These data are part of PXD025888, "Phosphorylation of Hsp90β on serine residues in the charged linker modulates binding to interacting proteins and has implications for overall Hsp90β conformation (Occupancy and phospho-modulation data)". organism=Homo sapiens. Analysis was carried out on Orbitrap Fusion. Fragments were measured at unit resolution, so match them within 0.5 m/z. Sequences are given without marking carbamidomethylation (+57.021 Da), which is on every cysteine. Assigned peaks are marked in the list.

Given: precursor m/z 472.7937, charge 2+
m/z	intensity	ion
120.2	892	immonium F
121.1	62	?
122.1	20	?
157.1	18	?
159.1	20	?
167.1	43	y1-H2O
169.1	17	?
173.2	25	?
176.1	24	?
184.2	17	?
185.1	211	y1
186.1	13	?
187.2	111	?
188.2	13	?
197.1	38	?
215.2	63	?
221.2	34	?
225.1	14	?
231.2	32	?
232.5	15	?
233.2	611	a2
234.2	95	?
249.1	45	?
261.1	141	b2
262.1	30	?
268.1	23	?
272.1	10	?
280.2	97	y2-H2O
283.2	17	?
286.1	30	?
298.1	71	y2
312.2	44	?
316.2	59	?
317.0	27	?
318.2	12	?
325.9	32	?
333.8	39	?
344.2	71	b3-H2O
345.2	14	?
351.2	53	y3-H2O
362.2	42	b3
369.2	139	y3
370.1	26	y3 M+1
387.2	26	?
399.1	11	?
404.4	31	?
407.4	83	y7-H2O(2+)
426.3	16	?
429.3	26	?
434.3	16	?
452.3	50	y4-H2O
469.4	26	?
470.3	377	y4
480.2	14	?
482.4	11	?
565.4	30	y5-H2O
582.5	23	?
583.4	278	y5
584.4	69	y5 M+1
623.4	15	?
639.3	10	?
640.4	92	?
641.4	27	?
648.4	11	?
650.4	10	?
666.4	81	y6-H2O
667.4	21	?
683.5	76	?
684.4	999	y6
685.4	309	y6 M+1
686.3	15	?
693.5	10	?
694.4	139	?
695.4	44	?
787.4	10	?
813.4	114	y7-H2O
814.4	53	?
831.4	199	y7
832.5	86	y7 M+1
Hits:
1. LFTLTALR(+10) (0.99)
Modified residues: a heavy SILAC label on R8; Formula: C38[13C]6H75N7[15N]4O11; Calculated mass: 943.5730 Da; Mass error: -0.2 ppm; Matched intensity: 74%; Measured neutral mass: 943.573 Da